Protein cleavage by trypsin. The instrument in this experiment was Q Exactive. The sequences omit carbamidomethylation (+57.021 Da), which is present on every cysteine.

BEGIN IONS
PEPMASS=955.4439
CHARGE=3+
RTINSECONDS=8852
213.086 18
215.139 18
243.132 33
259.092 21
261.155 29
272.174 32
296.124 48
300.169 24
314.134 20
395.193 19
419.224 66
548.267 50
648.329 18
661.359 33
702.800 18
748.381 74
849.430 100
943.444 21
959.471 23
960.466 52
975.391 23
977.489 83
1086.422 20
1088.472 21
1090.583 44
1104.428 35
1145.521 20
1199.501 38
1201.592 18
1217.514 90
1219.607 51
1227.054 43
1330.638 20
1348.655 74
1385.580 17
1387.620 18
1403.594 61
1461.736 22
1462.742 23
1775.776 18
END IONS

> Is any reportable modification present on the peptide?
None to report.

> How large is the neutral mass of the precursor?
It is 2863.310 Da, since (m/z − 1.00728) × 3 gives that value.

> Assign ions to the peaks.
261.155 [y2] | 419.224 [y4] | 548.267 [y5] | 748.381 [y7] | 849.430 [y8] | 977.489 [y9] | 1219.607 [y11] | 1348.655 [y12] | 1461.736 [y13] | 975.391 [b9] | 1104.428 [b10] | 1217.514 [b11] | 1403.594 [b12] | 959.471 [y9-H2O] | 960.466 [y9-NH3] | 1330.638 [y12-H2O] | 1086.422 [b10-H2O] | 1199.501 [b11-H2O] | 1385.580 [b12-H2O] | 215.139 [internal-EL-CO] | 243.132 [internal-EL] | 259.092 [internal-EE] | 272.174 [internal-LW-CO] | 300.169 [internal-LW] | 1462.742 [y13 isotope]

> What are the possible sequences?
EKETGDEDAELWIEEIQTSIESANK
Confidence: 99%

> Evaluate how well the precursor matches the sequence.
The error is -5.2 ppm, given a calculated m/z of 955.4488.

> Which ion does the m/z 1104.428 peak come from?
That's b10 at m/z 1104.428, in other words the first 10 residues (EKETGDEDAE), charge 1+.

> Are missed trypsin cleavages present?
1; cleavage was missed after K2.

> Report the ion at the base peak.
The peak at m/z 849.430 comes from y8, that is, the last 8 residues (TSIESANK), charge 1+.